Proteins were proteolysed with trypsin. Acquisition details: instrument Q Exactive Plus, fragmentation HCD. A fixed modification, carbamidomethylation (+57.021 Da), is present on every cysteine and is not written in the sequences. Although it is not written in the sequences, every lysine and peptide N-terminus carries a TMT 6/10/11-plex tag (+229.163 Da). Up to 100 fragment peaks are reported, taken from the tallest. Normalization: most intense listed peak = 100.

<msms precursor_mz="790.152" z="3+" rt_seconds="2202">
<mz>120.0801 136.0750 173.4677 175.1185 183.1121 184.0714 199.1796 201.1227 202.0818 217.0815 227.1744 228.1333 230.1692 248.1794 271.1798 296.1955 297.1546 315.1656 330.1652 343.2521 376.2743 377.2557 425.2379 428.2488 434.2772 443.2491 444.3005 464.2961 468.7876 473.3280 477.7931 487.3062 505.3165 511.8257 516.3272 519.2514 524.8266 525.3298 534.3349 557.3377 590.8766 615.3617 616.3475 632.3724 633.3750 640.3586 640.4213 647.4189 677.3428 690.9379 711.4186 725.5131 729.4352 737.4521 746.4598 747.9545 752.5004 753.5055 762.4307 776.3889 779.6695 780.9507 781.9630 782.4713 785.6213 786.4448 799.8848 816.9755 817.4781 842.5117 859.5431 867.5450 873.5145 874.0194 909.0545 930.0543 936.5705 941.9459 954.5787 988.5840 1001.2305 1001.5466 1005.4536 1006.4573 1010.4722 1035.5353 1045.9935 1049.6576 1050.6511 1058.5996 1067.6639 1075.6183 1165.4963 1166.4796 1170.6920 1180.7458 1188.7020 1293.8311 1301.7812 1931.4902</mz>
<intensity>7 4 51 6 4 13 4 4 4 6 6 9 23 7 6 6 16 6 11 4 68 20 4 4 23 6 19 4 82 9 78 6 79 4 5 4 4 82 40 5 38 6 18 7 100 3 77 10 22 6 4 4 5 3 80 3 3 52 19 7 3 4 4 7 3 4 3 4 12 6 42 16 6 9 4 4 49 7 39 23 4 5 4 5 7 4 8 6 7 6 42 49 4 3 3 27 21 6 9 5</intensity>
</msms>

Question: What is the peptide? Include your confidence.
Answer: TLPVINSLLLSELLQEK
ID confidence: 98%

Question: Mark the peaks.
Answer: 183.11 -> int SL-H2O | 184.07 -> int NS-H2O | 199.18 -> int LL-CO | 201.12 -> int SL | 202.08 -> int NS | 217.08 -> int SE | 227.17 -> int LL | 228.13 -> int IN | 230.17 -> whole tag | 297.15 -> int INS-H2O | 315.17 -> int INS | 330.17 -> int LSE | 376.27 -> y1 | 428.25 -> int INSL | 443.25 -> int LLSE | 444.30 -> b2 | 487.31 -> y2-H2O | 505.32 -> y2 | 615.36 -> y3-H2O | 616.35 -> y3-NH3 | 633.38 -> y3 | 640.42 -> b4 | 725.51 -> a5 | 729.44 -> y4-NH3 | 746.46 -> y4 | 753.51 -> b5 | 842.51 -> y5-NH3 | 859.54 -> y5 | 867.55 -> b6 | 936.57 -> b7-H2O | 954.58 -> b7 | 988.58 -> y6 | 1049.66 -> b8-H2O | 1058.60 -> y7-NH3 | 1067.66 -> b8 | 1075.62 -> y7 | 1170.69 -> y8-H2O | 1180.75 -> b9 | 1188.70 -> y8 | 1293.83 -> b10 | 1301.78 -> y9

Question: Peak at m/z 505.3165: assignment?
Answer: That peak, m/z 505.3165, is y2: the last 2 residues (EK), charge 1+.